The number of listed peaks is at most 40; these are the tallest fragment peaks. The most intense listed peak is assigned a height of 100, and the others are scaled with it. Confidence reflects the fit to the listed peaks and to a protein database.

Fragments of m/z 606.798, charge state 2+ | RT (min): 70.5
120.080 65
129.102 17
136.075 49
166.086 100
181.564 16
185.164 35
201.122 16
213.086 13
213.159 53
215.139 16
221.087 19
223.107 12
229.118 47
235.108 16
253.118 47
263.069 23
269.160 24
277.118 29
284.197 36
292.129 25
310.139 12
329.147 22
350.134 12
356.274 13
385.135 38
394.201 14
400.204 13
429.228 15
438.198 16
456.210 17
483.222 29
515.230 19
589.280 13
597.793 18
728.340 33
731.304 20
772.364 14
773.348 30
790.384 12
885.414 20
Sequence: QEAKDAFLGSF, 99%
Explained intensity: 35%; Backbone bonds with an ion: 5 of 10; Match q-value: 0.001; Protein's organism: Bos taurus; Neutral mass: 1211.581 Da; Stretches of unproven order: Q1-A3, K4-F7
Marked peaks:
- imm(F), 120.080
- y1, 166.086
- y2-H2O, 235.108
- y2, 253.118
- y3-H2O, 292.129
- y3, 310.139
- b3, 329.147
- precursor-H2O 2+, 597.793
- b7-H2O, 772.364
- b7-NH3, 773.348
- b7, 790.384

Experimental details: Sample source (organism): Homo sapiens. The enzyme used for digestion was chymotrypsin. The mass spectrometer used was Orbitrap Eclipse, with HCD as the fragmentation method.